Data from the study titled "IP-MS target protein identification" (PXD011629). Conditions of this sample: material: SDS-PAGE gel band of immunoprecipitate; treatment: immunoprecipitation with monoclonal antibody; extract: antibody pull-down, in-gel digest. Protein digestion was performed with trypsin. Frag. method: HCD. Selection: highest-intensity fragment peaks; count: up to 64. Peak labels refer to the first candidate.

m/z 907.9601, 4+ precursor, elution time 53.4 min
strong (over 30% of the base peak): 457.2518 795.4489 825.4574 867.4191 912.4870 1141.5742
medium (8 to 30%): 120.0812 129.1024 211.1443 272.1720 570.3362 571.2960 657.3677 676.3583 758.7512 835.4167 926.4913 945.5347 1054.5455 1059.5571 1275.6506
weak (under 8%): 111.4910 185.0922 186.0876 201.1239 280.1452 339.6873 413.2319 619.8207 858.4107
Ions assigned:
| m/z | ion |
|---|---|
| 272.1720 | y2 +PR |
| 457.2518 | y4 +GQ |
| 570.3362 | y5 +I |
| 657.3677 | y6 +S |
| 825.4574 | y8 +PA |
| 413.2319 | y8^2 |
| 912.4870 | y9 +S |
| 1059.5571 | y10 +F |
| 867.4191 | y17^2 |
| 795.4489 | b7 |
| 926.4913 | b8 +M |
| 1054.5455 | b9 +Q |
| 1141.5742 | b10 +S |
| 571.2960 | b10^2 |
| 619.8207 | b11^2 +P |
| 676.3583 | b12^2 +L |
| 835.4167 | y17-CH4SO^2 |
| 858.4107 | y17-H2O^2 |
| 339.6873 | b6-H2O^2 |
| 185.0922 | internal SP |
| 186.0876 | internal GQ |
| 201.1239 | internal IS |
| 211.1443 | internal PL |
| 120.0812 | immonium F |
Candidate sequences:
  RQPNISVMQSPLVGVTSTPGTGQSM(ox)FSPASIGQPR [fairly confident, 90%]
Mods: oxidation on M25; Molecular formula: C154H254N46O51S2; Bonds covered: 14 of 34; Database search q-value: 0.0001; Protein: Nucleoporin NUP35 (NUP35, Q8NFH5); Position in protein: 112-146; Organism: Homo sapiens; Order not fixed by the main ion series: R1-V7, V13-T18, P19-M25, P28-A29, G32-Q33, P34-R35